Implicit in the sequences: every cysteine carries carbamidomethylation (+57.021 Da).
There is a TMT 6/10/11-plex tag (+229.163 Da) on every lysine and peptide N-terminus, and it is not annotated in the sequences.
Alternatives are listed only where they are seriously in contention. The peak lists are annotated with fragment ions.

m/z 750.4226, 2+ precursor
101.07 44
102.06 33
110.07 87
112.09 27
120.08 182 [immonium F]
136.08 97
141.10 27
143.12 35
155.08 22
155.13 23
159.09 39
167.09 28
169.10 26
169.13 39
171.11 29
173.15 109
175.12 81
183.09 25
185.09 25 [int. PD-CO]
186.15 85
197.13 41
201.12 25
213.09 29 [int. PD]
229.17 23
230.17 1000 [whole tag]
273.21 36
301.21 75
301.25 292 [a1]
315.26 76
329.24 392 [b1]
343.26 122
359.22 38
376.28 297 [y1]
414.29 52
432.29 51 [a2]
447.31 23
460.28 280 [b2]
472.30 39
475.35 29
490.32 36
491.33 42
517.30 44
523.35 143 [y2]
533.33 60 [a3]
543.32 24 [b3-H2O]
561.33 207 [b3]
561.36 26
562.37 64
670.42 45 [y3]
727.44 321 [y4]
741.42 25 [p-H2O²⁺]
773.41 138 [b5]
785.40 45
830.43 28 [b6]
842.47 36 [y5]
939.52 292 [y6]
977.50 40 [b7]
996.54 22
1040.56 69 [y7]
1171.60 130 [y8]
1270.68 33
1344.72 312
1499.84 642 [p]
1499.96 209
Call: VMTPDGFFK
Posterior probability: 0.99
Formula: C65[13C]8H112N12[15N]2O17S; Mass error: +3.1 ppm; Cleavages seen: 8 of 8; Organism: Cupriavidus necator; Neutral mass: 1498.831 Da; Stretches of unproven order: none

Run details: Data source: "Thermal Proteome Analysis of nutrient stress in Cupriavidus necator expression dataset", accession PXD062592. Biological source: Cupriavidus necator H16. The proteins had been digested by trypsin. MS instrument: Q Exactive. Fragments with a clear isotope pattern were recalculated as singly charged ions.